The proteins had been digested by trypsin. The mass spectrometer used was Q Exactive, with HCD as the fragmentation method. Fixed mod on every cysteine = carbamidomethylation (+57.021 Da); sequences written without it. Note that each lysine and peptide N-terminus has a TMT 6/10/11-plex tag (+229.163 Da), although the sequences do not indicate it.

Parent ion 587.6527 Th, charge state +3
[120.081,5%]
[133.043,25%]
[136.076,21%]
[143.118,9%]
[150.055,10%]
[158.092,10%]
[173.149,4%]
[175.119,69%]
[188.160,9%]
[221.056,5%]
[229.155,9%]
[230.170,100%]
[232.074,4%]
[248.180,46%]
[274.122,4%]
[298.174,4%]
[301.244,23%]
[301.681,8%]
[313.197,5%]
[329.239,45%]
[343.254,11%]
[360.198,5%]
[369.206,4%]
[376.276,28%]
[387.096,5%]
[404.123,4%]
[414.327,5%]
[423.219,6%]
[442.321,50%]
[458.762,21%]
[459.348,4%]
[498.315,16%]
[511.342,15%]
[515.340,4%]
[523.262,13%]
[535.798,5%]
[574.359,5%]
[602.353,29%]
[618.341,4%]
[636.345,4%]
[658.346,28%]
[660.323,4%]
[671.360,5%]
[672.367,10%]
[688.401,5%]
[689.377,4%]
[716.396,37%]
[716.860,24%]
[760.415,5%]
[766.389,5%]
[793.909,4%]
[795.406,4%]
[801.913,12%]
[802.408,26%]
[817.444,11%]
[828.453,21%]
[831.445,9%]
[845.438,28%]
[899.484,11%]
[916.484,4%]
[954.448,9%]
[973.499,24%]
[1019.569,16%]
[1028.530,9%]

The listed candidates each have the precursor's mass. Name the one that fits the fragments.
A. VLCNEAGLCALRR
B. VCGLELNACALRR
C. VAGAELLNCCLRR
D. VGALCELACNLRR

The answer is A. Matched b and y ions: 12 for A, 5 for B, 4 for C and 4 for D.

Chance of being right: 99%
Ions assigned:
133.043 → immonium C(cam)
158.092 → y1-17
175.119 → y1
230.170 → cleaved tag
232.074 → int. CA
274.122 → int. LC
301.244 → a1
329.239 → b1
404.123 → int. CNE
414.327 → a2
442.321 → b2
458.762 → y8^2
498.315 → y4-17
515.340 → y4
574.359 → a3
602.353 → b3
658.346 → y5-17
660.323 → y11^2
688.401 → a4
716.396 → b4
716.860 → y12^2
817.444 → a5
828.453 → y7-17
845.438 → b5
899.484 → y8-17
916.484 → b6
973.499 → b7
1028.530 → y9-17